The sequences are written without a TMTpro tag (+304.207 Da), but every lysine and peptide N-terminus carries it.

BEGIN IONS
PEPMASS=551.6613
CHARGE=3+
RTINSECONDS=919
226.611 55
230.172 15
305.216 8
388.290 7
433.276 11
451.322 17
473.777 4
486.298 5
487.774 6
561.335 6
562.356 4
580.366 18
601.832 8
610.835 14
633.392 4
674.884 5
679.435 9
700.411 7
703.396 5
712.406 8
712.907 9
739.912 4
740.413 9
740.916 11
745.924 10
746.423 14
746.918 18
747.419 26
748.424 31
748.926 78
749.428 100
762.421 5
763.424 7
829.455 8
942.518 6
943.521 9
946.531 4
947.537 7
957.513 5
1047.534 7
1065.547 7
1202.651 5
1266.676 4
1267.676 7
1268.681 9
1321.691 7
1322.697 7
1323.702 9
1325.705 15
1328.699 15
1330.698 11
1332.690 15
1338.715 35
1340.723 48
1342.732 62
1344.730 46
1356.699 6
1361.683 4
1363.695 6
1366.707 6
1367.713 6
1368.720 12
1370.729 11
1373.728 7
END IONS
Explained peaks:
305.216: tag ion
433.276: b1
451.322: y1
487.774: b5 2+
561.335: b2
562.356: y2-H2O
580.366: y2
601.832: b7 2+
679.435: y3
700.411: b3-NH3
829.455: b4-NH3
957.513: b5-NH3
1202.651: b7
Candidates:
#1 QQREQVEK (prob. 0.90)
Formula: C58[13C]14H123N17[15N]4O22; Calculated monoisotopic mass: 1651.9503 Da; Error: +7.1 ppm; Intensity explained: 12%; Protein match: Splicing factor, proline- and glutamine-rich (Sfpq, Q8VIJ6); Location: 495-502; Organism: Mus musculus

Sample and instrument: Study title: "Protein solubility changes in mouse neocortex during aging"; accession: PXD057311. Sampled organism(s): Mus musculus. Sample conditions: run type: fraction series; material: neocortex; fraction: basic pH fraction 54. The enzyme used for digestion was trypsin. How were the spectra acquired? On Orbitrap Exploris 480, using HCD.